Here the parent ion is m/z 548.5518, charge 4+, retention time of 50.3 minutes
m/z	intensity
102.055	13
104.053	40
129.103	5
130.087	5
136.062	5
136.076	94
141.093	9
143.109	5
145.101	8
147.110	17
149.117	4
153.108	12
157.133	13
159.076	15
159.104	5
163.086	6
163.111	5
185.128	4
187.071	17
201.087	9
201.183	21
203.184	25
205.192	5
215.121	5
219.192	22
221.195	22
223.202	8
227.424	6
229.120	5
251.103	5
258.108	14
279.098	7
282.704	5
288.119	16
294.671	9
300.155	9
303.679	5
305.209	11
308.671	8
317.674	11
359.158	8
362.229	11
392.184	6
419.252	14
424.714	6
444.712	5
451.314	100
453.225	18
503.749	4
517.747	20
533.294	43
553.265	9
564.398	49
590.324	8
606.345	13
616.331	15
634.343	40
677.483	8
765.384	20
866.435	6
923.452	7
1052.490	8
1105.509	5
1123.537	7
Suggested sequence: [iTRAQ8plex]-GGNTMTGEAIDYLIK[iTRAQ8plex]
Certainty: high, 99%
Alternative assignments: -
Mods: an iTRAQ 8-plex tag on the N-terminus and an iTRAQ 8-plex tag on K15
Elemental formula: C82[13C]14H159N23[15N]2O30S
Monoisotopic mass: 2190.1816 Da
Matched intensity: 66%
Bonds covered: 12 of 14
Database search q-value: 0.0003
Protein match: Collagen type XII alpha 1 chain (COL12A1, A0A452F8J7)
Position in protein: 211-225
Organism: Capra hircus
Precursor neutral mass: 2190.178 Da
Order not fixed by the main ion series: I10-Y12
Fragment ions:
m/z 102.055: immonium E
m/z 104.053: immonium M
m/z 136.076: immonium Y
m/z 157.133: AI-CO internal
m/z 159.076: TG internal
m/z 185.128: AI internal
m/z 187.071: GE internal
m/z 201.087: EA internal
m/z 251.103: DY-CO internal
m/z 258.108: GEA internal
m/z 279.098: DY internal
m/z 282.704: y2^2
m/z 288.119: TGE internal
m/z 300.155: AID internal
m/z 305.209: whole tag
m/z 362.229: b1
m/z 419.252: b2
m/z 451.314: y1
m/z 533.294: b3
m/z 564.398: y2
m/z 606.345: a4
m/z 616.331: b4-H2O
m/z 634.343: b4
m/z 677.483: y3
m/z 765.384: b5
m/z 866.435: b6
m/z 923.452: b7
m/z 1052.490: b8
m/z 1105.509: b9-H2O
m/z 1123.537: b9

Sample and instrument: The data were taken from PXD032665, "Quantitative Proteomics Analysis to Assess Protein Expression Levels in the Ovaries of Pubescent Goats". Organism(s): Capra hircus. The sample: strain: Anhui white goat; material: ovary; itraq mix: prepubertal and pubertal ovaries. The sample was digested using trypsin. Measured on Q Exactive HF.